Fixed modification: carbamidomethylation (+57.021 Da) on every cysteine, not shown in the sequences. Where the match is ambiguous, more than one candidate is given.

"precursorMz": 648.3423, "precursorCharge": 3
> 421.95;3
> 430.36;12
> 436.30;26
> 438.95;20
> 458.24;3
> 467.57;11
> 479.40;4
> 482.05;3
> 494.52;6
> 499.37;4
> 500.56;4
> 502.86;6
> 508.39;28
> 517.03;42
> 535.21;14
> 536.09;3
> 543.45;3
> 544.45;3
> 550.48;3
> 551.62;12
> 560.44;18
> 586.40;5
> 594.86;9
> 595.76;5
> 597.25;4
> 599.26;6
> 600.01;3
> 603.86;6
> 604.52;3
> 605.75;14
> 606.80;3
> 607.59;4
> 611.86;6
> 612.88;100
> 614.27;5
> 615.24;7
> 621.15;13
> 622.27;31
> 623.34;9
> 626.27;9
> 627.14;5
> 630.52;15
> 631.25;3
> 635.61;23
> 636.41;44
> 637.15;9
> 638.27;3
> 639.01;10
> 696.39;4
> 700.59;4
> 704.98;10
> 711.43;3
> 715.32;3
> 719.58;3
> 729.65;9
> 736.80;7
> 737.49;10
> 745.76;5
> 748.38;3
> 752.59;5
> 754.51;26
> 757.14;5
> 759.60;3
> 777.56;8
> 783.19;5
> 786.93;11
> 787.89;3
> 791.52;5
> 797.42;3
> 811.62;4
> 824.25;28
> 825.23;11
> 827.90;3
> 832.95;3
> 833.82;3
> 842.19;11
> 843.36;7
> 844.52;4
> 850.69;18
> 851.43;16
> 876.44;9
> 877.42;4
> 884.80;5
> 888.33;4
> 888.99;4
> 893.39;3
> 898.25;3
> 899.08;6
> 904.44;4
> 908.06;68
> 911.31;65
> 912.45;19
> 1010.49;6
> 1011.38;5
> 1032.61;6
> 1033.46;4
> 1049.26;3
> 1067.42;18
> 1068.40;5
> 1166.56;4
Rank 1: KNKDKYVGVSSDSVGGFR
Reliability: secure
Mods: none
Share of listed intensity explained: 47%
Bond coverage: 13 of 17
Species: Homo sapiens
Observed mass: 1942.005 Da
Fragment annotation: 436.30: y4 | 438.95: b7++ | 517.03: b9++ | 535.21: y5 | 536.09: y5 13C | 560.44: b10++ | 594.86: b11-H2O++ | 597.25: b5-NH3 | 605.75: y17+++ | 614.27: b5 | 622.27: y6 | 623.34: y6 13C | 704.98: b13++ | 729.65: y14++ | 754.51: b14++ | 786.93: y15++ | 824.25: y8 | 825.23: y8 13C | 851.43: y16++ | 876.44: b7 | 877.42: b7 13C | 908.06: y17++ | 911.31: y9 | 912.45: y9 13C | 1010.49: y10 | 1067.42: y11 | 1068.40: y11 13C | 1166.56: y12

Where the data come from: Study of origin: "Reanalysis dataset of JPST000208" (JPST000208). The origin of the sample is Homo sapiens. The sample: material: cultured cells; health: colorectal cancer; mixed cell lines: SW480 (non-metastatic) and SW620 (metastatic). Proteins were cut into peptides with trypsin. Recorded on LTQ Orbitrap Velos. Low-resolution MS/MS; allow 0.5 m/z on fragment masses.